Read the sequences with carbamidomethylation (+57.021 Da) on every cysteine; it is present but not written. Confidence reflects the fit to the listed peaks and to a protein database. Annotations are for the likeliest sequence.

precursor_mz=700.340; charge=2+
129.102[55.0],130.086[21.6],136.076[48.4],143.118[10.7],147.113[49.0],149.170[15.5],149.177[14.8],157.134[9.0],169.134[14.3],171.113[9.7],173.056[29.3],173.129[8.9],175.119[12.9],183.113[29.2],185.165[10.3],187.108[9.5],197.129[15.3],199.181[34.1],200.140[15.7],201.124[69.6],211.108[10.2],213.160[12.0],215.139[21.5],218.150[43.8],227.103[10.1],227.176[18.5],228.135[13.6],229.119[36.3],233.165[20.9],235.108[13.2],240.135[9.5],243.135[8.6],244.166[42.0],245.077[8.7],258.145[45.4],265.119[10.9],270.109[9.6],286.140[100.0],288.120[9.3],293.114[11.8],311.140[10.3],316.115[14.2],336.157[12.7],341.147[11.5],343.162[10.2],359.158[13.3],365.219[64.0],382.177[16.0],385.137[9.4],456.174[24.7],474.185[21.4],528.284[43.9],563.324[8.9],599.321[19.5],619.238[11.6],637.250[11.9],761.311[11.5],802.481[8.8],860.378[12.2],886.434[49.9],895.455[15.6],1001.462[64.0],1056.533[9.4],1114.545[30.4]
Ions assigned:
147.113: y1 +K
218.150: y2 +A
365.219: y3 +F
528.284: y4 +Y
599.321: y5 +A
886.434: y8 +GET
1001.462: y9 +D
1114.545: y10 +L
173.056: b2 +N(deam)G
286.140: b3 +L
129.102: y1-H2O
130.086: y1-NH3
200.140: y2-H2O
201.124: y2-NH3
258.145: a3
143.118: internal GL-CO
171.113: internal GL
199.181: internal LL-CO
227.176: internal LL
229.119: internal LD
235.108: internal AY
270.109: internal GET-H2O
288.120: internal GET
311.140: internal YF
336.157: internal TAY
359.158: internal GETA
382.177: internal AYF
136.076: imm Y
Peptide candidates:
* N(deam)GLLDGETAYFAK | 0.98
Modified residues: deamidation on N1 | Chemical formula: C63H94N14O22 | Theoretical neutral mass: 1398.6667 Da | Matched intensity: 65% | Bonds covered: 9 of 12 | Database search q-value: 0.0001 | Organism: Fusobacterium nucleatum | Neutral mass: 1398.665 Da

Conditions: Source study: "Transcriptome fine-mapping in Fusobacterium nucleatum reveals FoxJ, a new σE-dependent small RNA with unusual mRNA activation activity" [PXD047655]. In terms of species, the sample is from Fusobacterium nucleatum subsp. nucleatum ATCC 23726. Gel band excision with in-gel trypsin digestion, or reduction/alkylation, acetone precipitation, Lys-C/trypsin digestion of total protein; nanoLC-MS/MS on Orbitrap Fusion ETD with EASY-nLC 1000; MaxQuant label-free quantification. Proteins were proteolysed with trypsin. Fragmentation by HCD; spectra measured on Orbitrap Fusion.